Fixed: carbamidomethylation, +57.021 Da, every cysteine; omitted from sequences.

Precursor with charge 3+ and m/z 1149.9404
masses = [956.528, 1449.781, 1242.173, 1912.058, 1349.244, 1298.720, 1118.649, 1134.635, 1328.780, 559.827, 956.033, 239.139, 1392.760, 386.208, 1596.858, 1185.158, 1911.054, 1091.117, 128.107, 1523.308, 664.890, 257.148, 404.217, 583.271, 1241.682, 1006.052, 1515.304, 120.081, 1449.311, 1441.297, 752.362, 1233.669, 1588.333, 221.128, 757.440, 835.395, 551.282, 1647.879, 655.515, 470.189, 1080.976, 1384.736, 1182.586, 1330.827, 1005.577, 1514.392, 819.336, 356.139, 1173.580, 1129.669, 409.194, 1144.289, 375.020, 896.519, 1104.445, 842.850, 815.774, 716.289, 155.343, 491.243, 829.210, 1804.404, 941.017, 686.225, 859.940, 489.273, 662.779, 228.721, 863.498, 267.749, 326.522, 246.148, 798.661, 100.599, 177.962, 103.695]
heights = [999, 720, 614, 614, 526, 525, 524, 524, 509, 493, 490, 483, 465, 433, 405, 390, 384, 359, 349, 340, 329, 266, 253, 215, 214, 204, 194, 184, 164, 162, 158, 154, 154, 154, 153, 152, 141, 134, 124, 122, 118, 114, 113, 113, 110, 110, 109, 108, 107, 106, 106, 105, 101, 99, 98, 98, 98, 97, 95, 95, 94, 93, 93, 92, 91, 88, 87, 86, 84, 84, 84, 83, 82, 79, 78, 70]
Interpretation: [Acetyl]-LTFFNSTLNTSGLVPEGDALPIPGAHRPGVVTK
Certainty: 0.90
Other possibilities: none in contention
Error: -5.9 ppm
Bond coverage: 9 of 32
Protein match: Cytosolic 10-formyltetrahydrofolate dehydrogenase (ALDH1L1, O75891)
Organism: Homo sapiens
Residues whose order the peaks leave open: L1-T2, N5-S6, T7-L8, N9-L13, P15-L20, P21-I22, P23-K33
Annotation: 120.081 [immonium F] | 128.107 [a1] | 239.139 [b2-18] | 257.148 [b2] | 386.208 [b3-18] | 404.217 [b3] | 470.189 [internal PEGDA] | 551.282 [b4] | 559.827 [y11^2] | 583.271 [internal PEGDAL] | 664.890 [y13^2] | 752.362 [b6] | 835.395 [b7-18] | 956.033 [y19^2] | 956.528 [y19^2 13C] | 1005.577 [y20^2] | 1118.649 [y11] | 1144.289 [precursor-17^3] | 1241.682 [y25^2] | 1242.173 [y25^2 13C] | 1328.780 [y13] | 1911.054 [y19] | 1912.058 [y19 13C]

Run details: The sample comes from Homo sapiens. Enzyme: trypsin. The experiment used HCD for fragmentation.